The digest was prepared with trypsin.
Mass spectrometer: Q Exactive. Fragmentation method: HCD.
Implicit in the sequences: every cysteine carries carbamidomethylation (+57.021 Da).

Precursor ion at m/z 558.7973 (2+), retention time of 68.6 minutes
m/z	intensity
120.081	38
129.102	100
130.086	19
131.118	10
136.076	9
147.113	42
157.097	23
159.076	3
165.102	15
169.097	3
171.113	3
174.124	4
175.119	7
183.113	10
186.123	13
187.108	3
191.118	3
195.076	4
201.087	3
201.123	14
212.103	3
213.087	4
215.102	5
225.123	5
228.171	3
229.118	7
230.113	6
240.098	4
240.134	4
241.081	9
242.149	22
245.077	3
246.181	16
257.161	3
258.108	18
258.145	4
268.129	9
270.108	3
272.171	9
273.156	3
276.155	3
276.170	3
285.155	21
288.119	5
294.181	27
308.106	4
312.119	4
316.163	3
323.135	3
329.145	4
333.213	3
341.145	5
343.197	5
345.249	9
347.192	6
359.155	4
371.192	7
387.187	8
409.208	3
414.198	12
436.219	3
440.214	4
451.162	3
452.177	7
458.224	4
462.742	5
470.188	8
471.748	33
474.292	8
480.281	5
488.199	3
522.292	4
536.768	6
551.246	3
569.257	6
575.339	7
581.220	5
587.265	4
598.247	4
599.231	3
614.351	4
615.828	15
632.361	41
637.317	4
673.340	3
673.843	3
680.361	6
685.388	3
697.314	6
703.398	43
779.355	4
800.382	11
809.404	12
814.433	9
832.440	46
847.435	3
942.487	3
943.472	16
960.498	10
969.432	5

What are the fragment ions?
[(147.113, "y1 +K"), (246.181, "y2 +V"), (345.249, "y3 +V"), (474.292, "y4 +E"), (575.339, "y5 +T"), (632.361, "y6 +G"), (703.398, "y7 +A"), (832.440, "y8 +E"), (960.498, "y9 +Q"), (157.097, "b1 +[+43.0058]-I"), (285.155, "b2 +Q"), (414.198, "b3 +E"), (130.086, "y1-NH3"), (228.171, "y2-H2O"), (614.351, "y6-H2O"), (685.388, "y7-H2O"), (343.197, "y7-H2O++"), (814.433, "y8-H2O"), (942.487, "y9-H2O"), (943.472, "y9-NH3"), (471.748, "y9-H2O++"), (268.129, "b2-NH3"), (129.102, "a1"), (257.161, "a2"), (159.076, "int GT"), (201.087, "int EA"), (201.123, "int EV-CO"), (212.103, "int AGT-H2O"), (229.118, "int EV"), (230.113, "int AGT"), (240.098, "int QE-H2O"), (258.108, "int QE"), (270.108, "int GTE-H2O"), (288.119, "int GTE"), (329.145, "int QEA"), (359.155, "int EAGT"), (387.187, "int GTEV")]

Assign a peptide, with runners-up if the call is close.
  [+43.0058]-IQEAGTEVVK | 0.85

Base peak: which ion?
m/z 129.102 represents a1, namely the first residue (I), charge 1+, minus CO.